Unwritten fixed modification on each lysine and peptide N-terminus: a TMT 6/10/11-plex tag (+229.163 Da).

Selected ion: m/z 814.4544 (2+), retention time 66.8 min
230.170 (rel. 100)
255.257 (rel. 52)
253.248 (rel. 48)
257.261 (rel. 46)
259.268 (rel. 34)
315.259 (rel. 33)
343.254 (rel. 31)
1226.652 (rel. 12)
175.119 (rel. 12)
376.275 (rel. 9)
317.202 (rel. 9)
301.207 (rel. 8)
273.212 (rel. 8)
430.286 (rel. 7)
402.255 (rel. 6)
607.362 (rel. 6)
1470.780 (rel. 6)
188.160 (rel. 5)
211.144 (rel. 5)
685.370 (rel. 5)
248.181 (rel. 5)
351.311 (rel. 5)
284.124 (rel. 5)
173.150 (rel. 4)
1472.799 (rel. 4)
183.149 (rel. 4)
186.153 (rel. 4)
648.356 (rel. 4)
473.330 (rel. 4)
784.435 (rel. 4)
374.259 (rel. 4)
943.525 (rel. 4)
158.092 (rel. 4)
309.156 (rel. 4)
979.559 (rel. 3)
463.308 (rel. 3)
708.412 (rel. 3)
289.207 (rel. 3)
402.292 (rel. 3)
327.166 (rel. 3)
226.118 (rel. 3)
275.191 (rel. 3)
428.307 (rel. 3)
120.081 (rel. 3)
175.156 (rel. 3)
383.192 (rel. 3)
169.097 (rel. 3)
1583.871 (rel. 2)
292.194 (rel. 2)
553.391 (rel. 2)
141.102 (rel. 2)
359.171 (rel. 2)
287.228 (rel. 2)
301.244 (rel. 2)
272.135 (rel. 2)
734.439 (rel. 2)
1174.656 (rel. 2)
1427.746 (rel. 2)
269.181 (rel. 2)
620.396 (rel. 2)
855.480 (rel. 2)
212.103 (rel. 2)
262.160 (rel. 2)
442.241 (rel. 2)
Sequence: ATPGEVLAN(-17.03)AFGLR, 0.35
Interpreted peaks: 120.08 is imm. F; 158.09 is y1-NH3; 175.12 is y1; 230.17 is tag ion; 273.21 is a1; 301.21 is b1; 374.26 is a2; 402.26 is b2; 685.37 is b5; 784.44 is b6; 1226.65 is y12

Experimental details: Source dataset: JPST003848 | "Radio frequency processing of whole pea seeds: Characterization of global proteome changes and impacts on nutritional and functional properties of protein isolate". Species of origin: Lathyrus oleraceus subsp. oleraceus. Conditions of this sample: material: seed protein isolate. Digested with trypsin. What were the spectra measured on? Q Exactive.